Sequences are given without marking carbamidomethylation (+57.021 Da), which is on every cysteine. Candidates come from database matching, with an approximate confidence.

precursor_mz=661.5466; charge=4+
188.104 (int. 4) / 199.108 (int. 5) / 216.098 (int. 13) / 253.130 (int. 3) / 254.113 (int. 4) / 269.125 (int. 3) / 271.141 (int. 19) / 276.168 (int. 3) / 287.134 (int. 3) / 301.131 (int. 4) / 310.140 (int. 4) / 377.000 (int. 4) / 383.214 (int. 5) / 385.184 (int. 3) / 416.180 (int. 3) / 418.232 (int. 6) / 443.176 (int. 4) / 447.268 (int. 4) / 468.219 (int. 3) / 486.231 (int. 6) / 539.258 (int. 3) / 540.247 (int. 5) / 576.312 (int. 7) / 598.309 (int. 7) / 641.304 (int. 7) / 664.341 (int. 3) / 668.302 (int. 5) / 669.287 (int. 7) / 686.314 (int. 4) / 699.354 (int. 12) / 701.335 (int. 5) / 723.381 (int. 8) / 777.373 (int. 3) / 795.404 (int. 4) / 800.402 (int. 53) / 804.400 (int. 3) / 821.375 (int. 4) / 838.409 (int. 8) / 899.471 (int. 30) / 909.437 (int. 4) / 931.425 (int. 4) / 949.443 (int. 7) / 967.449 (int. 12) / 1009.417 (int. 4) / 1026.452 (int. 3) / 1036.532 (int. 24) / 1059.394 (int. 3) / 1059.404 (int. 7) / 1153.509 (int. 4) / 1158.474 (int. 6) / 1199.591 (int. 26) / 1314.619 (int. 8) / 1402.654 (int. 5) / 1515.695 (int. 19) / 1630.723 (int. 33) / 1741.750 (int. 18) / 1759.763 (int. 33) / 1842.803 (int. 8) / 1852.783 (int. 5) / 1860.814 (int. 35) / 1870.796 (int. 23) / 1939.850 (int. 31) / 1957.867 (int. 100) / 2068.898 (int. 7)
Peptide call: NGVNTAEPTEDNSDYHVTTSQHAR
Confidence: confident, 99%
Other candidates: n/a
PTMs: none | Chemical formula: C107H163N35O44 | Calculated monoisotopic mass: 2642.1593 Da | Mass error: -0.8 ppm | Backbone bonds with an ion: 17 of 23 | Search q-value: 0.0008 | Measured neutral mass: 2642.157 Da
Fragment assignments: 188.104 NT-CO internal, 199.108 PT internal, 216.098 NT internal, 253.130 b3-H2O, 254.113 b3-NH3, 269.125 NTA-H2O internal, 271.141 b3, 287.134 NTA internal, 301.131 YH internal, 383.214 y3, 385.184 b4, 416.180 NTAE internal, 443.176 PTED internal, 468.219 b5-H2O, 486.231 b5, 539.258 b6-H2O, 540.247 b6-NH3, 598.309 y5, 668.302 b7-H2O, 669.287 b7-NH3, 686.314 b7, 699.354 y6, 701.335 y12^2, 800.402 y7, 899.471 y8, 1036.532 y9, 1199.591 y10, 1314.619 y11, 1515.695 y13, 1630.723 y14, 1741.750 y15-H2O, 1759.763 y15, 1842.803 y16-H2O, 1860.814 y16, 1939.850 y17-H2O, 1957.867 y17, 2068.898 y18-H2O

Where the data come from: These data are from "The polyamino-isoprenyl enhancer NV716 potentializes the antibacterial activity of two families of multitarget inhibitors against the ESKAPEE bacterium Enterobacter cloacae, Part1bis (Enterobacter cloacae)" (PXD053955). This sample is of Enterobacter cloacae origin. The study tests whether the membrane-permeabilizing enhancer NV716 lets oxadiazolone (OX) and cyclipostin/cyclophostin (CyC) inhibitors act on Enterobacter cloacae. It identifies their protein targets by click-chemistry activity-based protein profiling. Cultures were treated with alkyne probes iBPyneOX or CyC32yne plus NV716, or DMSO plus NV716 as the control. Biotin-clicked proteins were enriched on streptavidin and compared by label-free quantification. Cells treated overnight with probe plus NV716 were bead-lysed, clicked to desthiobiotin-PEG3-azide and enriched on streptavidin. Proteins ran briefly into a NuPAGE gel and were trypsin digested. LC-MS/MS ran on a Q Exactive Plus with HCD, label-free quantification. The sample: strain: ATCC 23355; material: cell lysate; extract: streptavidin enrichment of click-labelled proteins. Enzyme: trypsin. Acquired on Q Exactive Plus. Processing: isotope clusters collapsed and converted to charge 1; other peaks left as measured.